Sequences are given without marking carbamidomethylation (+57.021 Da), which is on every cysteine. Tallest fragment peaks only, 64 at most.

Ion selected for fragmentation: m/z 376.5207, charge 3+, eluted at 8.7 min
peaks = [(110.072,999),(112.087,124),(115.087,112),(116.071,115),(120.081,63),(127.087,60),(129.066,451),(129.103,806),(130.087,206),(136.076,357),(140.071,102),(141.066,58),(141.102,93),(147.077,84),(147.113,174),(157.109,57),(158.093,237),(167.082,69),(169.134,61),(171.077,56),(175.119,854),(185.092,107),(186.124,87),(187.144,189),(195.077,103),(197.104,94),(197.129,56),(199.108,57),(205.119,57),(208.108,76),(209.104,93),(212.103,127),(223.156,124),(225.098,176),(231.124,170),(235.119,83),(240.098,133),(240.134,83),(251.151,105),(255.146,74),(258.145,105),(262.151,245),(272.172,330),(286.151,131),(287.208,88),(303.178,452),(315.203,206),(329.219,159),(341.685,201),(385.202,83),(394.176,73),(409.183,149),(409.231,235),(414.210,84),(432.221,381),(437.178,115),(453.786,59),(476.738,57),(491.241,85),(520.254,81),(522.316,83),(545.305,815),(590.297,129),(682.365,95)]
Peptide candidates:
1. EQTSHLEQR, very high, 99%
Mods: none; Elemental formula: C45H74N16O18; Theoretical neutral mass: 1126.5367 Da; Precursor mass error: +3.2 ppm; Matched intensity: 41%; Cleavages seen: 6 of 8; Protein match: Nesprin-1 (Syne1, Q6ZWR6); Species: Mus musculus
Peak assignments: [(110.07, "immonium H"), (112.09, "immonium R-NH3"), (157.11, "y1-H2O"), (158.09, "y1-NH3"), (175.12, "y1"), (240.10, "b2-H2O"), (286.15, "y2-NH3"), (303.18, "y2"), (341.69, "y5 2+"), (385.20, "y6 2+"), (414.21, "y3-H2O"), (432.22, "y3"), (491.24, "y8-NH3 2+"), (545.31, "y4"), (682.37, "y5")]

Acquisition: The sample is from Mus musculus. Sample details: strain: C57BL/6J; material: isolated lung alveolar type 2 cells; genotype: wild type (WT/CreERT). Enzyme used for proteolysis: trypsin. Setup: Q Exactive HF, HCD.